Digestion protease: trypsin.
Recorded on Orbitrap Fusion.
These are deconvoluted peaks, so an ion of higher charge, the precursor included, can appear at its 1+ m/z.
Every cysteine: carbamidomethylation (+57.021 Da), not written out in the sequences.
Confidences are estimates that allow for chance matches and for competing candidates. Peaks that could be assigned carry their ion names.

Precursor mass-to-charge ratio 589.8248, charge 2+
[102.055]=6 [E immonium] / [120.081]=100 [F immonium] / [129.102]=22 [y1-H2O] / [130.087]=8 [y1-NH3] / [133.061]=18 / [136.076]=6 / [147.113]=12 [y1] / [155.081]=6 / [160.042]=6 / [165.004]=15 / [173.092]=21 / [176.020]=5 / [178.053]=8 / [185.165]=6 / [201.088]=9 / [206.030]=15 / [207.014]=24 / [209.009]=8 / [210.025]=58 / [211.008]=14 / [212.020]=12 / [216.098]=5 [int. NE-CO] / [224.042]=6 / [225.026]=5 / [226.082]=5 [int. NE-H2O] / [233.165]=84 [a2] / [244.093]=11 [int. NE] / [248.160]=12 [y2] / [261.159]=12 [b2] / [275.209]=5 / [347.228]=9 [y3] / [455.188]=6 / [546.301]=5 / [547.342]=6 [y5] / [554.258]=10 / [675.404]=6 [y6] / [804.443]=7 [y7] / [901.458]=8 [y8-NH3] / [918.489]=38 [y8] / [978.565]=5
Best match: FINEQTVVTK
Probability correct: 99%
Alternative assignments: n/a
Formula: C53H87N13O17; Mass error: +0.6 ppm; Matched intensity: 56%; Cleavages seen: 7 of 9; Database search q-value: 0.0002; Measured neutral mass: 1177.635 Da